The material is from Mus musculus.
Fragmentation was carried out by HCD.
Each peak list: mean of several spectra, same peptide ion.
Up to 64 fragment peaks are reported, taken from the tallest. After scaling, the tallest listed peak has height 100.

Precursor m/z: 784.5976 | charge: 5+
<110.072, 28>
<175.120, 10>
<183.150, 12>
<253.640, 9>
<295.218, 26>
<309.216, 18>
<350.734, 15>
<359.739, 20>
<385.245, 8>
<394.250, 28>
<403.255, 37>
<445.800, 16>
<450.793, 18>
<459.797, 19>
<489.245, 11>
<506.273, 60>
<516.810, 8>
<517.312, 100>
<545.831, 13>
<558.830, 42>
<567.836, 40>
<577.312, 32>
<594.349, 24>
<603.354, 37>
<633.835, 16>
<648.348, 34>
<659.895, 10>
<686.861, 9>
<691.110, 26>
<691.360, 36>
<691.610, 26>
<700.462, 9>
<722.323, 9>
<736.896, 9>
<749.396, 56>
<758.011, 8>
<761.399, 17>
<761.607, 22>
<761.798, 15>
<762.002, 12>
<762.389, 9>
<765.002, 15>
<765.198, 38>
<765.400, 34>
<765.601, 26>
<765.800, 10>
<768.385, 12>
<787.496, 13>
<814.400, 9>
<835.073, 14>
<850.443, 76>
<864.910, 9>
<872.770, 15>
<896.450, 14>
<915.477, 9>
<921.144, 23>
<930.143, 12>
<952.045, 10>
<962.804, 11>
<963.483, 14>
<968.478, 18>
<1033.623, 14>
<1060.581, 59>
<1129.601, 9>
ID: [iTRAQ4plex]-K[iTRAQ4plex]SLTSLDTALAELRDNHSQADHS[Phospho]PLTTAAPFSR
Reliability: high, 95%
Mods: an iTRAQ 4-plex tag on the N-terminus, an iTRAQ 4-plex tag on K1 and phosphorylation on S23 | Elemental formula: C159[13C]6H269N48[15N]2O58P | Explained intensity: 68% | Bonds covered: 16 of 32 | Order not shown by the fragments: K1-L3, A11-D15, N16-S23, P24-L25, P30-S32
Ion assignments: 110.07 is imm H, 175.12 is y1, 253.64 is y4^2+, 309.22 is b3^2+, 350.73 is b4-H2O^2+, 359.74 is b4^2+, 394.25 is b5-H2O^2+, 403.26 is b5^2+, 450.79 is b6-H2O^2+, 459.80 is b6^2+, 489.25 is y4-NH3, 506.27 is y4, 517.31 is b7^2+, 558.83 is b8-H2O^2+, 567.84 is b8^2+, 577.31 is y5, 594.35 is b9-H2O^2+, 603.35 is b9^2+, 633.84 is y12-H3PO4^2+, 648.35 is y6, 659.90 is b10^2+, 700.46 is b4-H2O, 749.40 is y7, 765.00 is parent-H3PO4^5+, 765.20 is parent-H3PO4^5+ 13C, 765.40 is parent-H3PO4^5+ 13C2, 765.60 is parent-H3PO4^5+ 13C3, 787.50 is b5-H2O, 850.44 is y8, 952.05 is b15^2+, 1033.62 is b7, 1060.58 is y10, 1129.60 is y11-H3PO4